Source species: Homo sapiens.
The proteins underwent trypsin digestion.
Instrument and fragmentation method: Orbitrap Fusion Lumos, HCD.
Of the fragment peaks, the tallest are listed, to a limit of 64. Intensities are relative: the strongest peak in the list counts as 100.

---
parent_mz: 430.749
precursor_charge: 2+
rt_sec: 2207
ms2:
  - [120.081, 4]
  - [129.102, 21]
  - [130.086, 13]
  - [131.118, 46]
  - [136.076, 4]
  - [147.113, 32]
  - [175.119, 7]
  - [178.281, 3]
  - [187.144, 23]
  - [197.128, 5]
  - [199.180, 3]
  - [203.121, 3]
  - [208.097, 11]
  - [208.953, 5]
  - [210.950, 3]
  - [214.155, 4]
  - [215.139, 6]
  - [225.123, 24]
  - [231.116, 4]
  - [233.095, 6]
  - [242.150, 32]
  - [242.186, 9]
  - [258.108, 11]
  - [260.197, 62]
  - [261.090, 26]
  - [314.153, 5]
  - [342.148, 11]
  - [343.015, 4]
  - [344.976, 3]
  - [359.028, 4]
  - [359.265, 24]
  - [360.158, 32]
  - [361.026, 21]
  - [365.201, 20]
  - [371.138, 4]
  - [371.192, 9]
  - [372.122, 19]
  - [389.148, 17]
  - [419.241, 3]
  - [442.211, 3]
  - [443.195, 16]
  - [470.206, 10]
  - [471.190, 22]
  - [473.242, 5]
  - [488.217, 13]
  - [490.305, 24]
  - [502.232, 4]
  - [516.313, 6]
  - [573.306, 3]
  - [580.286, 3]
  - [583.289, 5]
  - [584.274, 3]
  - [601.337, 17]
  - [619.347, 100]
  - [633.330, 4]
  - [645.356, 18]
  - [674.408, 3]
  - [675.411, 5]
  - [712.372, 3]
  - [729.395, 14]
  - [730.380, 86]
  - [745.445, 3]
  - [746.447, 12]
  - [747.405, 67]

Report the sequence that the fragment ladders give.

For precursor m/z 430.749 and charge 2+: neutral mass 859.483 Da.

Reading the y ions from the C-terminus, with water plus a proton (19.018) as the start:
y1 147.113: +128.095 = K
y2 260.197: +113.084 = L/I
y3 359.265: +99.068 = V
y4 490.305: +131.040 = M
y5 619.347: +129.042 = E
y6 747.405: +128.058 = Q
MH+ minus the last y ion: 113.09 = L/I

From a start of one proton (1.007), the b ions read from the N-terminal end:
b2 242.150: +241.143 = tentatively L/I + Q, order unknown
b3 371.192: +129.042 = E
b4 502.232: +131.040 = M
Last b ion to whole peptide (MH+, less water): 340.25 = a stretch of undetermined residues

Answer: the peptide is LQEMVLK, with calculated mass 859.484 Da. These steps cannot tell L from I.

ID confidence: high, 99%
Explained peaks:
  129.102 y1-H2O
  130.086 y1-NH3
  147.113 y1
  203.121 MV-CO internal
  214.155 a2
  225.123 b2-NH3
  231.116 MV internal
  233.095 EM-CO internal
  242.150 b2
  242.186 y2-H2O
  258.108 QE internal
  260.197 y2
  261.090 EM internal
  342.148 EMV-H2O internal
  359.265 y3
  360.158 EMV internal
  365.201 y6-H2O++
  371.138 QEM-H2O internal
  371.192 b3
  389.148 QEM internal
  473.242 EMVL internal
  488.217 QEMV internal
  490.305 y4
  502.232 b4
  583.289 b5-H2O
  584.274 b5-NH3
  601.337 y5-H2O
  619.347 y5
  729.395 y6-H2O
  730.380 y6-NH3
  747.405 y6